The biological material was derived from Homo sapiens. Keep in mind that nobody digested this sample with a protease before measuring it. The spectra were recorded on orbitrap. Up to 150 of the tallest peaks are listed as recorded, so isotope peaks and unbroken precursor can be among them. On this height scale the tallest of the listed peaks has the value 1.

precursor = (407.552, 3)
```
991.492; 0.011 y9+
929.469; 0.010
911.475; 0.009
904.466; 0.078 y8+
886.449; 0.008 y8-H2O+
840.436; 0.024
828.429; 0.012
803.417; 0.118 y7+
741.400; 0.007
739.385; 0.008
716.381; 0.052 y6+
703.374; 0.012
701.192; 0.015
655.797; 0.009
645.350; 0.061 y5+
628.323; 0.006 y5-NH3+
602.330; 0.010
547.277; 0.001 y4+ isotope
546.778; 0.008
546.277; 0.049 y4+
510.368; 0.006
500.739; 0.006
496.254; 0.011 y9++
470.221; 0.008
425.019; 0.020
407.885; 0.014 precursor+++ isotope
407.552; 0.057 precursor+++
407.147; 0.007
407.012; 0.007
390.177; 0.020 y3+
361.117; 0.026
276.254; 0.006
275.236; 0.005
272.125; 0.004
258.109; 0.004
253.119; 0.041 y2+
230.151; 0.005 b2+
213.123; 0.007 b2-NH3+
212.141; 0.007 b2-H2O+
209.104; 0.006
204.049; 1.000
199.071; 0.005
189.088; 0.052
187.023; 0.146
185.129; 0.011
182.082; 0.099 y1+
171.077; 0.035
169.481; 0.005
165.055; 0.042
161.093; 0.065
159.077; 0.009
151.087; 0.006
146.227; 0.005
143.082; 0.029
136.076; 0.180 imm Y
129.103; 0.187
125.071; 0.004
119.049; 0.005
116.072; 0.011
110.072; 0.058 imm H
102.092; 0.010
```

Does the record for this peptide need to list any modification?
None.

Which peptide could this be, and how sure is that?
1. KTSTSAVRHAY: 99%

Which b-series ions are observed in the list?
b2.

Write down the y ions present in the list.
y1, y2, y3, y4, y5, y6, y7, y8 and y9.

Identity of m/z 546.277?
The ion at m/z 546.277 is y4+, corresponding to the last 4 residues (RHAY), charge 1+.

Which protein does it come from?
Stalled ribosome sensor GCN1 (GCN1, Q92616), residues 436 to 446.